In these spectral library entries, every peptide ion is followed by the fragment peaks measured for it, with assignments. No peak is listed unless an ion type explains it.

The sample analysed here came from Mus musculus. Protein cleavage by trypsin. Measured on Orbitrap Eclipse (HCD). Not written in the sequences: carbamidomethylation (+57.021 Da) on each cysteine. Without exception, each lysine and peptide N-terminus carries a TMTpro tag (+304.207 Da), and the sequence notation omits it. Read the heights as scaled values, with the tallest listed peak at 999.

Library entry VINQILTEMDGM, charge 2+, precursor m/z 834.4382
150.058 55 y_1
203.103 77 internal-TE-CO
207.080 54 y_2
228.134 39 internal-IN
231.098 119 internal-TE
243.109 58 internal-NQ
247.075 59 internal-MD
304.096 50 y_3-H2O
305.215 58 cleaved tag
322.107 29 y_3
356.193 31 internal-INQ
376.288 117 a_1
404.283 579 b_1
517.367 395 b_2
631.410 353 b_3
731.474 152 a_4
742.442 34 b_4-NH3
759.469 999 b_4
844.558 66 a_5
855.525 31 b_5-NH3
872.553 273 b_5
985.637 78 b_6
1068.672 29 b_7-H2O
Probability correct: 0.99